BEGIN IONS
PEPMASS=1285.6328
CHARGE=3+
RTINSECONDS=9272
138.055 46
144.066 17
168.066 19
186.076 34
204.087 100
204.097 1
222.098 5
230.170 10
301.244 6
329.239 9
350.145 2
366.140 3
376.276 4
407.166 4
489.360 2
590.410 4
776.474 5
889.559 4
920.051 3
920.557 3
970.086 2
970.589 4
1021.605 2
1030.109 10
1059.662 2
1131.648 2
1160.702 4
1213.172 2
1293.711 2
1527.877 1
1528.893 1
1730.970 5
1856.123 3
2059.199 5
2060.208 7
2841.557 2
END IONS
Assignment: (tmt)-VPGNVTAVLGETLK(tmt) with an N-glycan of about 1997 Da, composition not settled, taking the precursor as the M+2 isotope peak
Conf.: very likely
Observed mass: 3853.877 Da
Peak identities: 204.087 ox HexNAc, 138.055 ox HexNAc fragment, 186.076 ox HexNAc-H2O, 168.066 ox HexNAc-2H2O, 144.066 ox HexNAc fragment, 230.170 cleaved tag, 1030.109 Y1++, 329.239 b1, 2060.208 Y1 iso1, 301.244 a1, 776.474 y5, 2059.199 Y1, 376.276 y1, 590.410 y3, 1160.702 y9, 889.559 y6, 1856.123 Y0, 366.140 ox HexHexNAc, 1131.648 Y2++, 489.360 y2, 1293.711 Y4++, 1059.662 y8, 1528.893 y13 iso1, 1527.877 y13

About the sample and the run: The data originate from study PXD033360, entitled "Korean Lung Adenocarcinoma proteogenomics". The sample was taken from Homo sapiens. Recorded for this sample: material: lung tissue; clinical group: never-smoker lung adenocarcinoma without EGFR or ALK alteration; extract: tryptic peptides, high-pH reversed-phase fraction, global proteome; fraction: 6. Proteolysis: trypsin. Note that the data were acquired on Q Exactive with HCD fragmentation.